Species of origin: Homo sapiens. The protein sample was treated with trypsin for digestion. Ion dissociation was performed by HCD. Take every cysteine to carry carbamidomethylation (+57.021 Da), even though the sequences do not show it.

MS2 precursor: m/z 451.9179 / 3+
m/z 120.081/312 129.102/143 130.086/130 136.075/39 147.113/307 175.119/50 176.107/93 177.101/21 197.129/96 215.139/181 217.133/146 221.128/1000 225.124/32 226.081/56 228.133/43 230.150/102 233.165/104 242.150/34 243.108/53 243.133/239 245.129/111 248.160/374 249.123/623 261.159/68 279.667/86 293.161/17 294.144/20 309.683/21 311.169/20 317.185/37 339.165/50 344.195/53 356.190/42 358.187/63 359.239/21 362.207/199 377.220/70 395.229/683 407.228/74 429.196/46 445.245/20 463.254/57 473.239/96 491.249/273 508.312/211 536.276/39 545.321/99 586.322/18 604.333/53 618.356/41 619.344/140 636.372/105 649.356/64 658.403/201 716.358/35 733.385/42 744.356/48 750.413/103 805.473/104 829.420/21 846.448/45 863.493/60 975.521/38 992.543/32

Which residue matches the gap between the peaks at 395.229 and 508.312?
That is a gap of 113.083, so it matches leucine or isoleucine (L/I) (residue mass 113.084).

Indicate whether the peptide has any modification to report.
No.

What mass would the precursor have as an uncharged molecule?
M = (m/z − 1.00728) × 3 = 1352.732 Da.

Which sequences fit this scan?
TFIEINQIFTK - secure, 99%

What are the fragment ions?
y1 147.113
y2 248.160
y3 395.229
y4 508.312
y5 636.372
y6 750.413
y7 863.493
y8 992.543
b2 249.123
b3 362.207
b4 491.249
b5 604.333
y1-H2O 129.102
y1-NH3 130.086
y2-H2O 230.150
y3-H2O 377.220
y5-H2O 618.356
y5-NH3 619.344
y5-H2O 2+ 309.683
y6-NH3 733.385
y8-NH3 975.521
b3-H2O 344.195
b4-H2O 473.239
b5-H2O 586.322
a2 221.128
a4 463.254
int. IE-CO 215.139
int. IE-H2O 225.124
int. IN 228.133
int. FI-CO 233.165
int. QI 242.150
int. NQ 243.108
int. IE 243.133
int. FI 261.159
int. INQ 356.190
imm(F) 120.081